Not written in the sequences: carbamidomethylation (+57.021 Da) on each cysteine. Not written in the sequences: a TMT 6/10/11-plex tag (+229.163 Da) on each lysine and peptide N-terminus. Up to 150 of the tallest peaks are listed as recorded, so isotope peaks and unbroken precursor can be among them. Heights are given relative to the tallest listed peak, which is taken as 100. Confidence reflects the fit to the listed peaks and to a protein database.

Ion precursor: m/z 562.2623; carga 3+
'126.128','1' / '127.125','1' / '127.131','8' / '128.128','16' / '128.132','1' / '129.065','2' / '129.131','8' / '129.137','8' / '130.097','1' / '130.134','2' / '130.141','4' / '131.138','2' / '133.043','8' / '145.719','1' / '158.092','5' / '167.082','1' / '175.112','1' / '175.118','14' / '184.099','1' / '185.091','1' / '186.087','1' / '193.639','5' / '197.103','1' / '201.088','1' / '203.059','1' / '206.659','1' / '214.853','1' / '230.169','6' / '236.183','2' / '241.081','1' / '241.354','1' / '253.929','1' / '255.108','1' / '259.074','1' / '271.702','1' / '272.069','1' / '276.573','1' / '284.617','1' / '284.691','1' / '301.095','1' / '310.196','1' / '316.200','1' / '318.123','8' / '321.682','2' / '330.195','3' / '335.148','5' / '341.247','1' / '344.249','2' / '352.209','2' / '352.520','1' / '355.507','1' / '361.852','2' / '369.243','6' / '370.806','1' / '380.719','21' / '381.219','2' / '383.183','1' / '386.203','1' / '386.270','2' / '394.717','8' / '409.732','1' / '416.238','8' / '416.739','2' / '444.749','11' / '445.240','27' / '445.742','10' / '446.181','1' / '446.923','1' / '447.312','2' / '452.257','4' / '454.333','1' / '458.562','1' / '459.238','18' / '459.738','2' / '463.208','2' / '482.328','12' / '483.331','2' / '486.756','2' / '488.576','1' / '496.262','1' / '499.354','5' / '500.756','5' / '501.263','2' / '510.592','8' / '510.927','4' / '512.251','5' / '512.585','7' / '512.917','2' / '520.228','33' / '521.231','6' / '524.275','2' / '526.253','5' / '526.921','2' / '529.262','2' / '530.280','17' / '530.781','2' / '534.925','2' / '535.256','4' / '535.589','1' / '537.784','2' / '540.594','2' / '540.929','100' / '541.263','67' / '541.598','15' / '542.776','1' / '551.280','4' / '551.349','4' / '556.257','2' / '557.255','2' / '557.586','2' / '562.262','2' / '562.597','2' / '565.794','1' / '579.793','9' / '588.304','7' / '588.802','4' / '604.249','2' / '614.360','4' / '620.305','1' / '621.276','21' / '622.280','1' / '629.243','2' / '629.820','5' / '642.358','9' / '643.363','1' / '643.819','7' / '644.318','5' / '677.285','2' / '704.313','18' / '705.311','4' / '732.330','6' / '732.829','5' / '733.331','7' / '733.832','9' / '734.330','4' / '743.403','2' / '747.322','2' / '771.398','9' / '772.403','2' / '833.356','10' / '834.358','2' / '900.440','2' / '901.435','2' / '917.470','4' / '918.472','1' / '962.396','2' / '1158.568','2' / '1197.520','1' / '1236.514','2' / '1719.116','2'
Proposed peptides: {"RLCEEM[Oxidation]TGQCR": "99%"}
PTMs: oxidation on M6
Chemical formula: C62[13C]4H114N21[15N]O23S3
Precursor mass error: -2.6 ppm
Share of listed intensity explained: 60%
Bonds covered: 10 of 10
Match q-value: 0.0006
Protein match: Laminin subunit alpha-3 (LAMA3, Q16787)
Peaks accounted for:
540.93,parent-CH4SO+++
541.26,parent-CH4SO+++ isotope
520.23,y4
621.28,y5
704.31,y6-CH4SO
459.24,b5++
128.13,tag reporter
541.60,parent-CH4SO+++ 2nd isotope
175.12,y1
482.33,b2-NH3
833.36,y7-CH4SO
771.40,b4-NH3
642.36,b3-NH3
318.12,y2-NH3
127.13,tag reporter
129.13,tag reporter
129.14,tag reporter
133.04,Imm-C(cam)
394.72,b4++
521.23,y4 isotope
230.17,cleaved tag
499.35,b2
193.64,b1++
158.09,y1-NH3
335.15,y2
130.14,tag reporter
705.31,y6-CH4SO isotope
917.47,b5
330.20,b3++
463.21,y3
900.44,b5-NH3
562.26,parent+++
459.74,b5++ isotope
747.32,b10-NH3++
772.40,b4-NH3 isotope
386.27,b1
130.13,tag reporter
604.25,y5-NH3
131.14,tag reporter
562.60,parent+++ isotope
483.33,b2-NH3 isotope
834.36,y7-CH4SO isotope
1158.57,b8-CH4SO
556.26,parent-H2O+++
321.68,b3-NH3++
962.40,y8-CH4SO
918.47,b5 isotope
643.36,b3-NH3 isotope
446.18,y3-NH3
128.13,tag reporter
622.28,y5 isotope
386.20,b4-NH3++
127.13,tag reporter
126.13,tag reporter

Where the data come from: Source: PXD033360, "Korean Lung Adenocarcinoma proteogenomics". Organism: Homo sapiens. Recorded for this sample: material: lung tissue; clinical group: never-smoker lung adenocarcinoma without EGFR or ALK alteration; extract: tryptic peptides, high-pH reversed-phase fraction, global proteome; fraction: 24. Digest: trypsin. MS/MS on Q Exactive, fragmentation by HCD.